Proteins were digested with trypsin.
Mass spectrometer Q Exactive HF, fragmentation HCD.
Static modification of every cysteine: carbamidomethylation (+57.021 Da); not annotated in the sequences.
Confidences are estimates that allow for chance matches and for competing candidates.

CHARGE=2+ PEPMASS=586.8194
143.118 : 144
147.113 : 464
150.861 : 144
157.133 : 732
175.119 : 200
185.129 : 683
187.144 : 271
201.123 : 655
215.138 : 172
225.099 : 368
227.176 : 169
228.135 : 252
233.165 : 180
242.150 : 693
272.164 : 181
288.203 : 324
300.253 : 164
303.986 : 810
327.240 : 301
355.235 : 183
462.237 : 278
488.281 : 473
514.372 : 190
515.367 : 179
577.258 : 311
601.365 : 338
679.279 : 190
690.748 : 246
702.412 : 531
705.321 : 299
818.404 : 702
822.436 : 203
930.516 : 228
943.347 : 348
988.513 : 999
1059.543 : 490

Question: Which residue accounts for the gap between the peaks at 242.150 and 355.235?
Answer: With a residue mass of 113.084, leucine or isoleucine (L/I) matches the gap of 113.085.

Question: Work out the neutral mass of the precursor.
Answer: Evaluating 2 × (m/z − 1.00728) gives 1171.624 Da.

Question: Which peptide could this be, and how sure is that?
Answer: LAGLLQDWEK [secure, 99%]

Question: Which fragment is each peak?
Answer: y1 at 147.113, y3 at 462.237, y4 at 577.258, y5 at 705.321, y6 at 818.404, y8 at 988.513, y9 at 1059.543, b2 at 185.129, b3 at 242.150, b4 at 355.235, a2 at 157.133, a4 at 327.240, internal-LL at 227.176

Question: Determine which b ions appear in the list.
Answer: b2, b3 and b4.